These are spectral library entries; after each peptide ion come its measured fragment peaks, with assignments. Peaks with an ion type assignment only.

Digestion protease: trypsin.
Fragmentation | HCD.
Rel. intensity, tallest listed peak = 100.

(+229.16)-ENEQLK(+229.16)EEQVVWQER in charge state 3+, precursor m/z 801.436
112.088;8 "Imm-R-NH3"
158.094;13 "y1-NH3"
159.093;33 "Imm-W"
175.120;100 "y1"
230.172;93 "intact tag"
287.139;9 "y2-NH3"
304.164;13 "y2"
315.148;12 "int. WQ"
331.220;20 "a1"
359.216;38 "b1"
415.198;9 "y3-NH3"
432.221;14 "y3"
473.260;23 "b2"
574.312;13 "a3"
600.858;26 "b6^2"
602.305;34 "b3"
618.305;40 "y4"
665.380;41 "b7^2"
717.372;26 "y5"
729.901;38 "b8^2"
780.435;29 "y10^2"
785.420;10 "b9-NH3^2"
793.930;72 "b9^2"
795.763;71 "p-NH3^3"
816.448;20 "y6"
843.464;87 "b10^2"
893.002;73 "b11^2"
901.002;18 "y12^2"
944.501;27 "y7"
965.528;11 "y13^2"
986.047;19 "b12^2"
1022.551;19 "y14^2"
1023.049;26 "y14^2 isotope"
1050.068;7 "b13^2"
1050.579;11 "b13^2 isotope"
1073.547;27 "y8"
1114.581;49 "b14^2"
1202.592;22 "y9"
Match probability: 0.99

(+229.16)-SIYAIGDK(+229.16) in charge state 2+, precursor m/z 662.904
136.077;6 "Imm-Y"
207.114;2 "int. YA-CO"
230.172;100 "intact tag"
235.110;2 "int. YA"
249.163;2 "int. IY-CO"
277.155;3 "int. IY"
289.209;18 "a1"
317.205;64 "b1"
348.196;2 "int. IYA"
359.253;1 "y1-NH3"
376.279;59 "y1"
402.295;24 "a2"
412.280;5 "b2-H2O"
430.290;39 "b2"
491.307;7 "y2"
548.329;34 "y3"
565.360;12 "a3"
593.355;41 "b3"
653.904;2 "p-H2O^2"
732.452;17 "y5"
749.478;3 "a5"
777.479;15 "b5"
834.498;4 "b6"
895.518;19 "y6"
949.528;14 "b7"
1008.605;6 "y7"
Match probability: 0.99

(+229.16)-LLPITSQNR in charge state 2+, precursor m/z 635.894
101.072;6 "Imm-Q"
112.088;6 "Imm-R-NH3"
158.093;9 "y1-NH3"
175.121;28 "y1"
183.151;14 "int. LP-CO"
211.146;11 "int. LP"
215.140;2 "int. IT"
216.099;5 "int. SQ"
230.172;100 "intact tag"
272.137;13 "y2-NH3"
289.162;5 "y2"
294.182;4 "int. PIT-H2O"
312.193;8 "int. PIT"
315.262;38 "a1"
343.257;70 "b1"
400.198;4 "y3-NH3"
417.223;2 "y3"
428.348;6 "a2"
456.343;51 "b2"
487.229;3 "y4-NH3"
504.258;6 "y4"
553.399;4 "b3"
588.279;2 "y5-NH3"
605.304;6 "y5"
627.384;5 "p-NH3^2"
638.486;3 "a4"
666.480;10 "b4"
718.394;4 "y6"
767.533;4 "b5"
798.419;7 "y7-NH3"
815.444;46 "y7"
854.565;3 "b6"
911.511;3 "y8-NH3"
928.531;21 "y8"
Match probability: 0.85
Next best: (+229.16)-LIPITSQNR (confidence 0.15)

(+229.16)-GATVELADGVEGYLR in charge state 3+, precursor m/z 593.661
102.056;12 "Imm-E"
136.077;6 "Imm-Y"
175.121;16 "y1"
187.074;3 "int. AD"
229.121;2 "int. VE"
230.172;12 "intact tag"
271.177;6 "y2-NH3"
358.231;5 "b2"
431.284;2 "a3"
441.271;5 "b3-H2O"
459.281;26 "b3"
508.293;26 "y4"
530.355;6 "a4"
558.349;30 "b4"
619.322;3 "y5-H2O"
637.335;36 "y5"
659.400;6 "a5"
687.393;100 "b5"
736.408;7 "y6"
793.426;28 "y7"
800.479;19 "b6"
871.521;3 "b7"
908.455;24 "y8"
961.474;4 "y9-H2O"
979.496;18 "y9"
986.551;3 "b8"
1043.566;9 "b9"
1092.581;3 "y10"
Match probability: 0.99